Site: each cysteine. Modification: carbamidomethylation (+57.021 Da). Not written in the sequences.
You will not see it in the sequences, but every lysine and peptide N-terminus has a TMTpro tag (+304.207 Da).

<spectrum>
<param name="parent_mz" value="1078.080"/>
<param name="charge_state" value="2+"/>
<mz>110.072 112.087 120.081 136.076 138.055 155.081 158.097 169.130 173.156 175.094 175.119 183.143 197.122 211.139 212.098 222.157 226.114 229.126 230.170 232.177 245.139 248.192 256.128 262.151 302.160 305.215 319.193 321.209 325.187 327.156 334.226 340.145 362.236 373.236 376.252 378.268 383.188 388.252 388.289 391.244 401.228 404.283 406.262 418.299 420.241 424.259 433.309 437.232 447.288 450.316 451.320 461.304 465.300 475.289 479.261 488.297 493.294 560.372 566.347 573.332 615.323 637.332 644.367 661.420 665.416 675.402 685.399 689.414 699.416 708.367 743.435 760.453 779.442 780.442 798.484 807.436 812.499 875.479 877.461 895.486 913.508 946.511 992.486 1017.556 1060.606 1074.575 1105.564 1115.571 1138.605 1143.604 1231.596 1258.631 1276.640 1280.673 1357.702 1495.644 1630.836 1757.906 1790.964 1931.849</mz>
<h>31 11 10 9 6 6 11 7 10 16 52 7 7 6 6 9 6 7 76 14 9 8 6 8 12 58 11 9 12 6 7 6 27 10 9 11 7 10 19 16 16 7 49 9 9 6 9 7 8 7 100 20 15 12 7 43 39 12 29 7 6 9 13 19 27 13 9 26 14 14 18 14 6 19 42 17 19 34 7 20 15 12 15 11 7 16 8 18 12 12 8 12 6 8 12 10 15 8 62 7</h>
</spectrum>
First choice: TSPVADAAGW[Oxidation]VDVDK
Posterior probability: 90%
Modifications: oxidation on W10 | Monoisotopic mass: 2154.1454 Da | Cleavages seen: 13 of 14 | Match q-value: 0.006 | Protein match: Sulfide:quinone oxidoreductase, mitochondrial (SQOR, Q9Y6N5) | Residues: 306-320 | Taxon: Homo sapiens | Measured neutral mass: 2154.145 Da
Explained peaks:
451.320	y1
305.215	intact tag
406.262	b1
493.294	b2
875.479	b6
566.347	y2
665.416	y3
689.414	b4
661.420	a4
780.442	y4
1074.575	b9
465.300	a2
760.453	b5
1258.631	b10-H2O
1138.605	y7
946.511	b7
1357.702	b11-H2O
1017.556	b8
378.268	a1
433.309	y1-H2O
1280.673	y9
1276.640	b10

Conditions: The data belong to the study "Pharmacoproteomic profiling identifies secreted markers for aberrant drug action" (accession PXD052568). The sample under study is from Homo sapiens. Recorded for this sample: strain: HepaRG. Cleaved with trypsin.